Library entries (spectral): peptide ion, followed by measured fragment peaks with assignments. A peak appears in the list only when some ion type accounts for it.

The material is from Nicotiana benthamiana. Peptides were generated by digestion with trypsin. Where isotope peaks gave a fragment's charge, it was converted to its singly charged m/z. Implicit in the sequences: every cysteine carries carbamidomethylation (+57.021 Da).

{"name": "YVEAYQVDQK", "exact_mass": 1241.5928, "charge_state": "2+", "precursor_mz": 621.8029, "peakList": {"101.071": [31, "Q immonium"], "102.055": [19, "E immonium"], "129.102": [91, "y1-H2O"], "130.086": [30, "y1-NH3"], "136.076": [796, "Y immonium"], "147.113": [79, "y1"], "201.087": [28, "EA internal"], "201.123": [49, "VE-CO internal"], "229.118": [54, "VE internal"], "235.144": [999, "a2"], "244.093": [15, "DQ internal"], "257.160": [37, "y2-H2O"], "258.145": [75, "y2-NH3"], "263.139": [359, "b2"], "275.171": [129, "y2"], "292.129": [58, "YQ internal"], "300.155": [26, "VEA internal"], "343.161": [28, "QVD internal"], "363.166": [35, "AYQ internal"], "373.171": [21, "y3-NH3"], "391.200": [31, "YQV internal"], "392.180": [94, "b3"], "463.218": [41, "b4"], "489.266": [133, "y4"], "492.207": [42, "EAYQ internal"], "506.224": [17, "YQVD internal"], "599.316": [21, "y5-H2O"], "600.298": [50, "y5-NH3"], "617.325": [101, "y5"], "780.387": [262, "y6"], "851.425": [338, "y7"], "962.454": [142, "y8-H2O"], "980.467": [889, "y8"], "1079.536": [99, "y9"]}}
Assignment confidence: 99%